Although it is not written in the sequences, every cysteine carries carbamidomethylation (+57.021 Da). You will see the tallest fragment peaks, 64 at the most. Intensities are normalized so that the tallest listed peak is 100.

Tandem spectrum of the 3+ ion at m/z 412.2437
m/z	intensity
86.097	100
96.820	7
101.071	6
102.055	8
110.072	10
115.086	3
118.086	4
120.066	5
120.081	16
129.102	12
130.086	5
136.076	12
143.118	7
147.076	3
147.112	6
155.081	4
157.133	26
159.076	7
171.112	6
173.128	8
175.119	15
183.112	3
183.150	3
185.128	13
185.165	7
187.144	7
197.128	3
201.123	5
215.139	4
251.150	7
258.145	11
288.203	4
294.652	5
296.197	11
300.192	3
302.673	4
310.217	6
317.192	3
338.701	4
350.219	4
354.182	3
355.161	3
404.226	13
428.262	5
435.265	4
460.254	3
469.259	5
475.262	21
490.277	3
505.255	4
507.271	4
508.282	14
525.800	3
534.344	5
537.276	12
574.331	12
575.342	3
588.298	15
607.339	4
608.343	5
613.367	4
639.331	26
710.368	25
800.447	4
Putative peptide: ALLHVIPEQSK (confidence 90%)
Modified residues: none
Elemental formula: C56H95N15O16
Mass error: +0.9 ppm
Intensity explained: 41%
Cleavages seen: 6 of 10
Ion assignments: 147.112 (y1) | 588.298 (y5) | 294.652 (y5^2) | 800.447 (y7) | 469.259 (y8^2) | 525.800 (y9^2) | 185.128 (b2) | 534.344 (b5) | 129.102 (y1-H2O) | 130.086 (y1-NH3) | 460.254 (y8-H2O^2) | 428.262 (b8-H2O^2) | 157.133 (a2) | 350.219 (internal-LHV) | 355.161 (internal-PEQ) | 86.097 (immonium L/I) | 101.071 (immonium Q) | 102.055 (immonium E) | 110.072 (immonium H)

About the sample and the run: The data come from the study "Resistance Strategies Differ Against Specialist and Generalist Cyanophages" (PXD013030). Conditions of this sample: organism: Synechococcus; treatment: cyanophage infection. Cleaved with trypsin. For these measurements the instrument was Q Exactive and fragmentation was done by HCD.